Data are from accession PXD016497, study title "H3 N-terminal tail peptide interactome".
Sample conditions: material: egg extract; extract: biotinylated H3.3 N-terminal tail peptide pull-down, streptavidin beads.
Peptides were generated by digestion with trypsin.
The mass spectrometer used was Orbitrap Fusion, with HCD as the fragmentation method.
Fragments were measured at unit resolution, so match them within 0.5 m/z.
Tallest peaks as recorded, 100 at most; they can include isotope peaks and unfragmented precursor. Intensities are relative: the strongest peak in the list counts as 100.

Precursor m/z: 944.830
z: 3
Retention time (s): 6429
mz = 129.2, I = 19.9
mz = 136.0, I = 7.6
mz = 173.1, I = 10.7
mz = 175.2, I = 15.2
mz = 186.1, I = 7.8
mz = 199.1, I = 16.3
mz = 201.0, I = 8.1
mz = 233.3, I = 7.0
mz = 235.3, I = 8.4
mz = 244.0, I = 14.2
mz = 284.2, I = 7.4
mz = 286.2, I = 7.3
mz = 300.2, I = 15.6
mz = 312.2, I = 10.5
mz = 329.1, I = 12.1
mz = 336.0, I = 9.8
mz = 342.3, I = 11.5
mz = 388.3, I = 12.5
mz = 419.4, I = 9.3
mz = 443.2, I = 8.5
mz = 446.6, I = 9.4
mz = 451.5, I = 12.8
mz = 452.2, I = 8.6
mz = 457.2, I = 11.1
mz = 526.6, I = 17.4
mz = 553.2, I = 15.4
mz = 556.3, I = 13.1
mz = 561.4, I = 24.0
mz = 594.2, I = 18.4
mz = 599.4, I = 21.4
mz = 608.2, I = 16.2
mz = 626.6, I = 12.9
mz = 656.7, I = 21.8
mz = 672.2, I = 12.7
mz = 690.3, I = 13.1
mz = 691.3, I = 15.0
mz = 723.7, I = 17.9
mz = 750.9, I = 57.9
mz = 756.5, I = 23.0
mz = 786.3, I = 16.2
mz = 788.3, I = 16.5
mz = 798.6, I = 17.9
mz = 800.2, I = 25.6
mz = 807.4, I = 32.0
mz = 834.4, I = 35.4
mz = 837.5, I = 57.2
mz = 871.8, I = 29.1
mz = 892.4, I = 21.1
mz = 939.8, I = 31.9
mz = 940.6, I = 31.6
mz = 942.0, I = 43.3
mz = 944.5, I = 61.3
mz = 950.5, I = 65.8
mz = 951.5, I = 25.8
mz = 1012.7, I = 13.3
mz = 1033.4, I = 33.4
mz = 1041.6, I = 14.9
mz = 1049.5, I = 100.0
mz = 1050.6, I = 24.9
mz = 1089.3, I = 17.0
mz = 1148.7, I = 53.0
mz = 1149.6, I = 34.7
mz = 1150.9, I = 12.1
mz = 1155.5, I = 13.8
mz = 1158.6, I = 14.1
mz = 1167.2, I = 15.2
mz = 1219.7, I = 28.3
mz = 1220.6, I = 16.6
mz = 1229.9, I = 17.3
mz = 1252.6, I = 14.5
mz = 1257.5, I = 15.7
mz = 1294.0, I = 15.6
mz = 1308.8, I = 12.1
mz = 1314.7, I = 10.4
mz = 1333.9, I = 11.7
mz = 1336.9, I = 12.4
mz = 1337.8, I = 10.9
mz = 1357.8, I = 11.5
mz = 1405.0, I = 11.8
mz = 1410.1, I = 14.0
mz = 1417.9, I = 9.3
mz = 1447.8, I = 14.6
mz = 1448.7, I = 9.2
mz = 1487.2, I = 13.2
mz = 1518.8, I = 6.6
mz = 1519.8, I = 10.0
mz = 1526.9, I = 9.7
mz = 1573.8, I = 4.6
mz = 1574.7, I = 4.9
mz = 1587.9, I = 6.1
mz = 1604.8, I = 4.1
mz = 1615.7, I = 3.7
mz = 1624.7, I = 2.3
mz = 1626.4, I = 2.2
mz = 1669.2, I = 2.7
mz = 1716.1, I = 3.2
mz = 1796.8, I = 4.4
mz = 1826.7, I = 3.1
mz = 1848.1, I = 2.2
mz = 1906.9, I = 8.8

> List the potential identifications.
1. RVKENEDDQTVADLAVVLFETATLR (near certain)

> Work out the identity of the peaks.
mz,ion
175.2,y1
419.4,y7^2
561.4,y5
599.4,a5 or b10-H2O^2
608.2,b10^2
690.3,y6
750.9,b13^2
756.5,b6
798.6,b14-H2O^2
807.4,b14^2
834.4,b15-H2O^2 or b15-NH3^2
837.5,y7
892.4,b16^2
942.0,b17^2
950.5,y8
951.5,y8 M+1
1049.5,y9
1050.6,y9 M+1
1148.7,y10
1149.6,y10 M+1
1219.7,y11
1220.6,y11 M+1
1314.7,b11
1447.8,y13
1448.7,y13 M+1
1518.8,y14